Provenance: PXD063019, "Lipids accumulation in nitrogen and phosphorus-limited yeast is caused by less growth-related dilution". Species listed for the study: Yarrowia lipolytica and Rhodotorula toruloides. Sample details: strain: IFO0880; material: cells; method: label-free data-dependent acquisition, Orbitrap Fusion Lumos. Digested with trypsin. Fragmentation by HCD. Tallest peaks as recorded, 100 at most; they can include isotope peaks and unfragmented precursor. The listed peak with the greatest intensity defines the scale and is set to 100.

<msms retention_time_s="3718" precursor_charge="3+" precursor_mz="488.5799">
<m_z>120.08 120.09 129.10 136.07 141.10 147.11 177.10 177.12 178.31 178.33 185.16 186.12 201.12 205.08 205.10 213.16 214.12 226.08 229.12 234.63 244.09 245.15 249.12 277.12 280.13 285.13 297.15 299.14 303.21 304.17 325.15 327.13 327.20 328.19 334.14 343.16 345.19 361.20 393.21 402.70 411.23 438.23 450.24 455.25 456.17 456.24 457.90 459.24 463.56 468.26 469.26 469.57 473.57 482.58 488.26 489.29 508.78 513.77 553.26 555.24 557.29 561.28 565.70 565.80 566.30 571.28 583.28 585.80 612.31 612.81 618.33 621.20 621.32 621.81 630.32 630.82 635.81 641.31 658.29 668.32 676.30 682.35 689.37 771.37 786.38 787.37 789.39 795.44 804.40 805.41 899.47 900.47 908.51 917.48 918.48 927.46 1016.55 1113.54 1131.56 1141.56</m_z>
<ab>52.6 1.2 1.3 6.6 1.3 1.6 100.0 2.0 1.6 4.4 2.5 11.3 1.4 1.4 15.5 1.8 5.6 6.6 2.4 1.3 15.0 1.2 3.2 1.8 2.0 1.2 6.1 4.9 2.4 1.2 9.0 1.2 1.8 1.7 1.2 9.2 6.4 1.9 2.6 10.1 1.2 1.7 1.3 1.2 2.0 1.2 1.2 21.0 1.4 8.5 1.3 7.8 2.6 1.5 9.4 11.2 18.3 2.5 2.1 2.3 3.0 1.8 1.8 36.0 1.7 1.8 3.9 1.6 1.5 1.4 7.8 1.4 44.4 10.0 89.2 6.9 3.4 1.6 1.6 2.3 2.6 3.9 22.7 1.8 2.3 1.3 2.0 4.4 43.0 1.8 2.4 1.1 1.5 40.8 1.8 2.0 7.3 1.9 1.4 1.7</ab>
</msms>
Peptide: GFENVLDAEWRK
Estimated confidence: 99%
Chemical formula: C66H98N18O20 | Monoisotopic mass: 1462.7205 Da | Error: -1.8 ppm | Bonds covered: 11 of 11 | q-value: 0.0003 | Measured neutral mass: 1462.718 Da | Residues whose order the peaks leave open: none
Peak labels:
| m/z | ion |
|---|---|
| 120.08 | immonium F |
| 129.10 | y1-H2O |
| 147.11 | y1 |
| 177.10 | a2 |
| 185.16 | internal-VL-CO |
| 186.12 | internal-NV-CO |
| 201.12 | internal-LD-CO |
| 205.10 | b2 |
| 213.16 | internal-VL |
| 214.12 | internal-NV |
| 226.08 | internal-EN-H2O |
| 229.12 | internal-LD |
| 244.09 | internal-EN |
| 245.15 | y3^2+ |
| 249.12 | internal-FE-CO |
| 277.12 | internal-FE |
| 303.21 | y2 |
| 325.15 | internal-ENV-H2O |
| 327.20 | internal-NVL |
| 328.19 | internal-VLD |
| 334.14 | b3 |
| 343.16 | internal-ENV |
| 345.19 | y5^2+ |
| 402.70 | y6^2+ |
| 450.24 | y7-H2O^2+ |
| 456.24 | internal-ENVL |
| 459.24 | y7^2+ |
| 469.57 | y11^3+ |
| 482.58 | p-H2O^3+ |
| 508.78 | y8^2+ |
| 557.29 | y9-NH3^2+ |
| 565.80 | y9^2+ |
| 566.30 | y9^2+ isotope |
| 618.33 | y4 |
| 621.32 | y10-H2O^2+ |
| 621.81 | y10-NH3^2+ |
| 630.32 | y10^2+ |
| 630.82 | y10^2+ isotope |
| 689.37 | y5 |
| 786.38 | y6-H2O |
| 787.37 | y6-NH3 |
| 804.40 | y6 |
| 899.47 | y7-H2O |
| 900.47 | y7-H2O isotope |
| 917.48 | y7 |
| 918.48 | y7 isotope |
| 1016.55 | y8 |
Likely interfering peptide: YYEVILVDPSHK [z=3] - b2 327.13, b3 456.17, y4 468.26, b4 555.24, y5 583.28, b5 668.32, y6 682.35, y7 795.44